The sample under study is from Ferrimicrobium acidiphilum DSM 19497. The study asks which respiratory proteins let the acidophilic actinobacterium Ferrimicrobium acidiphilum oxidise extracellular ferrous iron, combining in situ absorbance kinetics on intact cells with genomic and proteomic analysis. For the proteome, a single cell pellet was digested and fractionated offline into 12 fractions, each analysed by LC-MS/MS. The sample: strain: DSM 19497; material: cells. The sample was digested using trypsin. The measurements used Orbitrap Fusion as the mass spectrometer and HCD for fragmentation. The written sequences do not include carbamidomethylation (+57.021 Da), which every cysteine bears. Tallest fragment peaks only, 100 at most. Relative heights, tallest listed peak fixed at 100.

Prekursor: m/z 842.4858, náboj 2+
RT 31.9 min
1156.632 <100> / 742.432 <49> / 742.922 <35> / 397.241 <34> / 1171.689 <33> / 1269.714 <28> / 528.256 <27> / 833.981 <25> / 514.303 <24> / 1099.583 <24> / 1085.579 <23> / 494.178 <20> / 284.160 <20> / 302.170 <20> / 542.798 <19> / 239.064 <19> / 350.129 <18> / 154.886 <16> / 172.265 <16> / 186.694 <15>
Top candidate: TVTLIGNLTKEPELR
Match confidence: high
Modifications: none | Intensity explained: 53% | Bonds covered: 5 of 14 | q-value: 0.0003 | Protein match: Single-stranded DNA-binding protein (ssb, A0A0D8FW67) | Position in protein: 6-20 | Organism: Ferrimicrobium acidiphilum
Ion assignments: {"y4": 514.303, "y10": 1156.632, "y11": 1269.714, "y13++": 742.432, "b3": 302.170, "b3-H2O": 284.160, "b4-H2O": 397.241, "parent-NH3++": 833.981}